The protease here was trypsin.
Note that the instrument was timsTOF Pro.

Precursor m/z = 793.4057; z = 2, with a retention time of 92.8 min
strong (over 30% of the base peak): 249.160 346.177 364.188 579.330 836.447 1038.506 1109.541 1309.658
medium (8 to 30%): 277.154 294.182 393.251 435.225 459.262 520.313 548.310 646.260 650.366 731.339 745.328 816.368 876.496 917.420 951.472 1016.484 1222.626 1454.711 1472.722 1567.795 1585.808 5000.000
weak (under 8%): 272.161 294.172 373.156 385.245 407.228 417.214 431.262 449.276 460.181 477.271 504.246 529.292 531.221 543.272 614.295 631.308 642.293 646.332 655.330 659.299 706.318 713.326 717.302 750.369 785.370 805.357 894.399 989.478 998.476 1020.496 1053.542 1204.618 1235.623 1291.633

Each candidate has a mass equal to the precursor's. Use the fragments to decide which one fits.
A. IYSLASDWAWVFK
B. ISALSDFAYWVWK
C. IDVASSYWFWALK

A, namely IYSLASDWAWVFK.

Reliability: near certain, 99%
Peak annotations: a2 (249.160); int(SLA) (272.161); b2 (277.154); y2 (294.182); b3-18 (346.177); b3 (364.188); y3 (393.251); int(YSLA) (435.225); a4 (449.276); b4-18 (459.262); int(ASDW) (460.181); b4 (477.271); a5 (520.313); int(WAWV) (543.272); b5 (548.310); y4 (579.330); y11-18^2+ (646.332); y5 (650.366); y11^2+ (655.330); b7 (750.369); y6 (836.447); y7 (951.472); b9-18 (989.478); y8-18 (1020.496); y8 (1038.506); y9 (1109.541); y10-18 (1204.618); y10 (1222.626); y11-18 (1291.633); y11 (1309.658); y12-18 (1454.711); y12 (1472.722); prec (1585.808)